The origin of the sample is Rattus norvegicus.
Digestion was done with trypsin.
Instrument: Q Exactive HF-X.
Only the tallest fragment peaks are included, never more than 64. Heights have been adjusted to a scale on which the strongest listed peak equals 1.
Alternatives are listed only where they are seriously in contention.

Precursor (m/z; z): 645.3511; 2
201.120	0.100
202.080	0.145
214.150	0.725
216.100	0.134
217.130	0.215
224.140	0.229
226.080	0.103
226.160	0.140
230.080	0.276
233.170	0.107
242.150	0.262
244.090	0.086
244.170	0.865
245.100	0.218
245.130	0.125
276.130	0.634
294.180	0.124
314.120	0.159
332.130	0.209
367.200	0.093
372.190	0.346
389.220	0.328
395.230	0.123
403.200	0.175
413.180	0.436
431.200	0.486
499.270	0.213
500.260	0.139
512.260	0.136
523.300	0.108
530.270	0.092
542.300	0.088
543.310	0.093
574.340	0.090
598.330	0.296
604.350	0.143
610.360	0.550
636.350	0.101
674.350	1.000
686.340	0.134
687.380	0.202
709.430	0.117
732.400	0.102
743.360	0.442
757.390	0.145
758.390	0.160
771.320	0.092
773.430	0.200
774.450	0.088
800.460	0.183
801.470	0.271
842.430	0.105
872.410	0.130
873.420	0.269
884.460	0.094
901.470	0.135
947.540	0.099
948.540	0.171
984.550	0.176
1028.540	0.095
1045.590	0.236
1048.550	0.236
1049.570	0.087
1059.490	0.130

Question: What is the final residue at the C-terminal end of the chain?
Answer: K, lysine.

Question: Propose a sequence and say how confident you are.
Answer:
* QLFQVPM(+15.99)SVPK: secure, 99%

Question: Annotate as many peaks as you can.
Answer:
224.14: b2-H2O
242.15: b2
244.17: y2
332.13: int(PM(+15.99)S)
372.19: b3-NH3
389.22: b3
499.27: b4-H2O
500.26: b4-NH3
598.33: b5-H2O
610.36: y6-CH4SO
636.35: parent-H2O^2
674.35: y6
773.43: y7
842.43: b7-H2O
884.46: y8-NH3
901.47: y8
984.55: y9-CH4SO
1028.54: b9-H2O
1048.55: y9

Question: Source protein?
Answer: Glutathione S-transferase kappa 1 (Gstk1, P24473), residues 75 to 85.

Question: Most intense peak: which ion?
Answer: The peak at m/z 674.350 is assigned to y6, which represents the last 6 residues (PMSVPK), charge 1+.